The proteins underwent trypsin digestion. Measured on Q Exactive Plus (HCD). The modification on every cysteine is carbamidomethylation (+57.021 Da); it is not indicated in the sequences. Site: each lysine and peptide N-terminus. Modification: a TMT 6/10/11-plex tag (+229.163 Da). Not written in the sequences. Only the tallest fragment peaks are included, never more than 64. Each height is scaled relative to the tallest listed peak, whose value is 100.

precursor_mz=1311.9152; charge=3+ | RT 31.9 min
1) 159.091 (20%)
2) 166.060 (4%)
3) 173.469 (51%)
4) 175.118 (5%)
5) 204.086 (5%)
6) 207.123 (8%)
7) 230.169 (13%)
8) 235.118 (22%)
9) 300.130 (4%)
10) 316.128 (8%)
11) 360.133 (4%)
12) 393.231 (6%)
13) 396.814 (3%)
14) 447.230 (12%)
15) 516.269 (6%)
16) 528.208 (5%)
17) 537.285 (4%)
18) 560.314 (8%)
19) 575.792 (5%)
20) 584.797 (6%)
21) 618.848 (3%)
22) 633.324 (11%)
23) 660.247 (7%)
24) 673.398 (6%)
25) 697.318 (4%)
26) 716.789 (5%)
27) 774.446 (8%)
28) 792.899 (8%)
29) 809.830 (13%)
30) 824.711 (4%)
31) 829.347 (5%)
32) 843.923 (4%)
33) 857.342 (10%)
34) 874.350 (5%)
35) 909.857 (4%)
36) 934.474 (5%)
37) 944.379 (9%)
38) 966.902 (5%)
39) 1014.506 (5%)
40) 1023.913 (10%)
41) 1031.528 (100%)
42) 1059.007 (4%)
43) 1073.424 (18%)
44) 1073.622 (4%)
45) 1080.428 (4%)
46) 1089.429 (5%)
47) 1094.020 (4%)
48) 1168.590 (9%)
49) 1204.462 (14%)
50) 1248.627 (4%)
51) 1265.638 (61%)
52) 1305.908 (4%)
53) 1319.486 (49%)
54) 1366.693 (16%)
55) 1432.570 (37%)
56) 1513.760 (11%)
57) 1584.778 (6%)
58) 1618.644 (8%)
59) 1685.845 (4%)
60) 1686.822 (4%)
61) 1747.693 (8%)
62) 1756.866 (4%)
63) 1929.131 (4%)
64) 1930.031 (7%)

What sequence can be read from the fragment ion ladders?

From precursor m/z 1311.9152 and charge 3+, the neutral mass comes to 3932.724 Da.

With water plus a proton (19.018) as the starting point, the y ladder from the C-terminus reads:
y1 175.118: +156.100 = R
y? 447.230: +272.112 = a gap of unknown composition
y? 560.314: +113.084 = L/I
y? 673.398: +113.084 = L/I
y? 774.446: +101.048 = T
y? 934.474: +160.028 = C(+57.02)
y? 1031.528: +97.054 = P
y? 1168.590: +137.062 = H
y? 1265.638: +97.048 = P
y? 1366.693: +101.055 = T
y? 1513.760: +147.067 = F
y? 1584.778: +71.018 = A
y? 1685.845: +101.067 = T
y? 1756.866: +71.021 = A
From the last y ion to the intact peptide (MH+): 2176.87 = a gap of unknown composition

b series (read from the N-terminus; start 1.007, a proton):
b1 393.231: +392.224 = Y with the terminal +229.16
b3 537.285: +144.054 = a gap that could be G + S
b4 697.318: +160.033 = C(+57.02)
b5 857.342: +160.024 = C(+57.02)
b6 944.379: +87.037 = S
b7 1073.424: +129.045 = E
b8 1204.462: +131.038 = M
b9 1319.486: +115.024 = D
b10 1432.570: +113.084 = L/I
b11 1618.644: +186.074 = W
b12 1747.693: +129.049 = E

Given the precursor mass, the b ion at 1747.693 and the y ion at 1756.866 break bonds that are 430.18 apart: a gap of unknown composition

Together the steps give Y[gap 144.054]CCSEMDLWE[gap 430.18]ATAFTPHPCTLL[gap 272.112]R, with each open stretch written as its mass. L stands for leucine or isoleucine, which have the same mass.

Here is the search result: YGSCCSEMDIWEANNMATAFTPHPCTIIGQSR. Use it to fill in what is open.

GS accounts for the 144.054 gap (calc. 144.053).
ANNM accounts for the 430.18 gap (calc. 430.163).
GQS accounts for the 272.112 gap (calc. 272.112).
Peptide mass: 3932.725 Da (calculated).

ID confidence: near certain, 99%
Ions assigned: 175.118: y1 | 447.230: y4 | 560.314: y5 | 673.398: y6 | 774.446: y7 | 934.474: y8 | 1031.528: y9 | 516.269: y9(2+) | 1168.590: y10 | 584.797: y10(2+) | 1265.638: y11 | 633.324: y11(2+) | 1366.693: y12 | 1513.760: y13 | 1584.778: y14 | 792.899: y14(2+) | 1685.845: y15 | 1756.866: y16 | 1094.020: y20(2+) | 393.231: b1 | 537.285: b3 | 697.318: b4 | 857.342: b5 | 944.379: b6 | 1073.424: b7 | 1204.462: b8 | 1319.486: b9 | 1432.570: b10 | 1618.644: b11 | 1747.693: b12 | 1014.506: y9-17 | 575.792: y10-18(2+) | 829.347: a5 | 1305.908: precursor-18(3+) | 207.123: int(PH-28) | 235.118: int(PH) | 300.130: int(ANN) | 316.128: int(WE) | 360.133: int(NNM) | 159.091: immonium W | 230.169: intact tag